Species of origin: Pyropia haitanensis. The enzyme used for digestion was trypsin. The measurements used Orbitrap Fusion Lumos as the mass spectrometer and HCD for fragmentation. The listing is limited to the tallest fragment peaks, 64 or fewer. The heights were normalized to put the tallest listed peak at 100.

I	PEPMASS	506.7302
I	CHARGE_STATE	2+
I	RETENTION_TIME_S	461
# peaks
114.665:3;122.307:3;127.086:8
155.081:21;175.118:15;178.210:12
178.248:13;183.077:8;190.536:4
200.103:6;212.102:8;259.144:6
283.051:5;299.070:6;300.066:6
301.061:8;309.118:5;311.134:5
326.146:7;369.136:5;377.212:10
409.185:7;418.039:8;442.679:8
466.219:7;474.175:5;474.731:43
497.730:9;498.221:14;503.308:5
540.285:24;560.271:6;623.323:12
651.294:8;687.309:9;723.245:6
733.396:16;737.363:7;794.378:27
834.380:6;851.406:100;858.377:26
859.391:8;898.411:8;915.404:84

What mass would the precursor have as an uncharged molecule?
Neutral mass = 2 × (m/z − 1.00728) = 1011.446 Da.

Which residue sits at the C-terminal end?
Arginine (R).

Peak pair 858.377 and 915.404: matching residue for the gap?
The difference is 57.027, which corresponds to glycine (G), residue mass 57.021.

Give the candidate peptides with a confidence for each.
PGGNM[Oxidation]YTTR
Probability correct: 99%

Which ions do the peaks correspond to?
127.086 is a2 | 155.081 is b2 | 175.118 is y1 | 212.102 is b3 | 259.144 is y2-NH3 | 309.118 is b4-NH3 | 326.146 is b4 | 377.212 is y3 | 409.185 is b5-CH4SO | 474.731 is parent-CH4SO^2 | 497.730 is parent-H2O^2 | 498.221 is parent-NH3^2 | 540.285 is y4 | 687.309 is y5 | 794.378 is y7-CH4SO | 858.377 is y7 | 915.404 is y8

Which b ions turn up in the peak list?
b2, b3 and b4.